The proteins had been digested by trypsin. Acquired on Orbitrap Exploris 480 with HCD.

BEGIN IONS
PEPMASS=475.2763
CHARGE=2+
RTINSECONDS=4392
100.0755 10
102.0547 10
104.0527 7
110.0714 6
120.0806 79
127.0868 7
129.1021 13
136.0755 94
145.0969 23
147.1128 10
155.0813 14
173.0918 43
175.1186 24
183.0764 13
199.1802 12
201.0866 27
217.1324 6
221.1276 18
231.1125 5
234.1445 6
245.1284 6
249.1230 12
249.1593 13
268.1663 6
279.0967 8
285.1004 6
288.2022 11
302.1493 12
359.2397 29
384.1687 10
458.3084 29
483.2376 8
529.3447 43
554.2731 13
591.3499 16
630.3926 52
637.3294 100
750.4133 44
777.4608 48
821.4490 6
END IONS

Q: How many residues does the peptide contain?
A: Number of residues: 9.

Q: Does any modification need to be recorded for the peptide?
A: No, none.

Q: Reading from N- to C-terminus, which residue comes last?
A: Residue: arginine (R).

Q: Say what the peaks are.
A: 120.0806 -> immonium F, 145.0969 -> a2, 155.0813 -> b2-H2O, 173.0918 -> b2, 175.1186 -> y1, 221.1276 -> internal TF-CO, 231.1125 -> internal TF-H2O, 249.1230 -> internal TF, 288.2022 -> y2, 302.1493 -> b3-H2O, 458.3084 -> y4, 529.3447 -> y5, 630.3926 -> y6, 777.4608 -> y7

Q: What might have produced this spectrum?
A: ATFTAGLIR (confident, 99%)
Looks chimeric with: M[Oxidation]HVVAYDPFLSK, 3+, precursor 474.91. Ions: 147.1128 -> y1, 234.1445 -> y2, 285.1004 -> b2, 384.1687 -> b3, 483.2376 -> b4, 554.2731 -> b5, 591.3499 -> y5